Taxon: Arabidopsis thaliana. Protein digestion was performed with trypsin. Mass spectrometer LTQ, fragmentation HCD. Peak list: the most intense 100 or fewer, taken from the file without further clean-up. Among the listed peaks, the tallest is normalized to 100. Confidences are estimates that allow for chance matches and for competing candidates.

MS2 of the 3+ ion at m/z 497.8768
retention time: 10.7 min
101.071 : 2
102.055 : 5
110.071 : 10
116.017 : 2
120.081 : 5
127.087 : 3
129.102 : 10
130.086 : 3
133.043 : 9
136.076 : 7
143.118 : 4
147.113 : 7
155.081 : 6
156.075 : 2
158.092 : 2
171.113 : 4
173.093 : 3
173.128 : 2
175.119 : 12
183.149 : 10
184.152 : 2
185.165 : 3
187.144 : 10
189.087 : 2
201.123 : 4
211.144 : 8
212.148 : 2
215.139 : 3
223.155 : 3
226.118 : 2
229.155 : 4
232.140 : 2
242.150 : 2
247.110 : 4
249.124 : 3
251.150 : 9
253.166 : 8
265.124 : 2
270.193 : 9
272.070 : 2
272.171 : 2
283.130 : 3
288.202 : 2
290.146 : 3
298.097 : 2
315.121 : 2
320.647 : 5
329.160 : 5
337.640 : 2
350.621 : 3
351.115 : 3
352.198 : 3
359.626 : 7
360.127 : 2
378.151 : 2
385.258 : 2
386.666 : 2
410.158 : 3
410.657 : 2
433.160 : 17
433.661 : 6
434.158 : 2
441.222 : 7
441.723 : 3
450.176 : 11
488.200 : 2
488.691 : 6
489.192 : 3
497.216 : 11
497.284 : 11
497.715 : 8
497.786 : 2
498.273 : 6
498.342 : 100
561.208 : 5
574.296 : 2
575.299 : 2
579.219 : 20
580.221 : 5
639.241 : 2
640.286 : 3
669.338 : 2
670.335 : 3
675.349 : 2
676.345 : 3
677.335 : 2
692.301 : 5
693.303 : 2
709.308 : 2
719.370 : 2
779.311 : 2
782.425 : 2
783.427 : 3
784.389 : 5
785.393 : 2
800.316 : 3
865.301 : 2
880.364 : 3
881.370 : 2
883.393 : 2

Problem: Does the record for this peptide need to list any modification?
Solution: Yes, the peptide has carbamidomethylation on C4, carbamidomethylation on C6 and carbamidomethylation on C9.

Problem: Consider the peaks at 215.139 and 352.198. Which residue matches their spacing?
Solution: Observed difference: 137.059. Matching residue: histidine (H). Residue mass: 137.059.

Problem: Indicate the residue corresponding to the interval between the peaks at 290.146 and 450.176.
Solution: Gap of 160.030 observed, consistent with residue mass 160.031 for cysteine (C) with carbamidomethylation.

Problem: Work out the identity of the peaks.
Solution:
* 175.119 = y1 +R
* 290.146 = y2 +D
* 450.176 = y3 +C[+57.0215]
* 579.219 = y4 +E
* 692.301 = y5 +L
* 639.241 = y9(2+)
* 215.139 = b2 +TI
* 352.198 = b3 +H
* 640.286 = b5 +C[+57.0215]Q
* 320.647 = b5(2+)
* 800.316 = b6 +C[+57.0215]
* 158.092 = y1-NH3
* 561.208 = y4-H2O
* 187.144 = a2
* 101.071 = immonium Q
* 102.055 = immonium E
* 110.071 = immonium H
* 133.043 = immonium C(cam)
* 580.221 = y4 isotope
* 693.303 = y5 isotope

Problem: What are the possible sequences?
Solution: TIHC[+57.0215]QC[+57.0215]LEC[+57.0215]DR
Match probability: 99%

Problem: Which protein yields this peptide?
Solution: DnaJ protein ERDJ2A (ERDJ2A, Q0WT48), residues 41 to 51 (other genes whose proteins hold it: 2).

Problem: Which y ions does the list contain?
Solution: y1, y2, y3, y4, y5 and y9.

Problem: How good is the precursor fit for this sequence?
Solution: theoretical_mz=497.8761; error=+1.4 ppm.